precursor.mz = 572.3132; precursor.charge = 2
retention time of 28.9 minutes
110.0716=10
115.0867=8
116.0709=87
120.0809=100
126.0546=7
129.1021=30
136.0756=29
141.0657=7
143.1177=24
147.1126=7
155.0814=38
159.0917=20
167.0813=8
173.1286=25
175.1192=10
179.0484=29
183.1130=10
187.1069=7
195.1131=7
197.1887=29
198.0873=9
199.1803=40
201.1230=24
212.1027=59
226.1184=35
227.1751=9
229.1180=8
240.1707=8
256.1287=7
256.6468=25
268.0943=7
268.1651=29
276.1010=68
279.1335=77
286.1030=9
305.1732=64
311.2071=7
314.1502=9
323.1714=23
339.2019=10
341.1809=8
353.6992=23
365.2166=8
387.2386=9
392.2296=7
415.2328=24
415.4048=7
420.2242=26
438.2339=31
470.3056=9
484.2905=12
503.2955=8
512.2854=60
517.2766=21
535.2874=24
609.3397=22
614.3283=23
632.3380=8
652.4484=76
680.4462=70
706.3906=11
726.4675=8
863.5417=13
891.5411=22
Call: PGIFPPPPPQP
Reliability: 0.99
Modified residues: none
Molecular formula: C57H82N12O13
Monoisotopic mass: 1142.6124 Da
Precursor mass error: -0.5 ppm
Explained intensity: 39%
Source protein: Submaxillary gland androgen-regulated protein 3B (SMR3B, P02814)
Protein positions: 69-79
Neutral mass: 1142.612 Da
Order not shown by the fragments: P1-G2, P9-Q10
What each peak is:
y1 116.0709
imm F 120.0809
b2 155.0814
y2-H2O 226.1184
a3 240.1707
b3 268.1651
y3-H2O 323.1714
y3 341.1809
a4 387.2386
b4 415.2328
y4-H2O 420.2242
y4 438.2339
a5 484.2905
b5 512.2854
internal PPPPQ 517.2766
y5 535.2874
b6 609.3397
internal PPPPPQ 614.3283
y6 632.3380
b7 706.3906

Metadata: The sample derives from Homo sapiens. Recorded for this sample: material: sputum. Protease used: trypsin. Measurements were performed with Q Exactive HF as the instrument.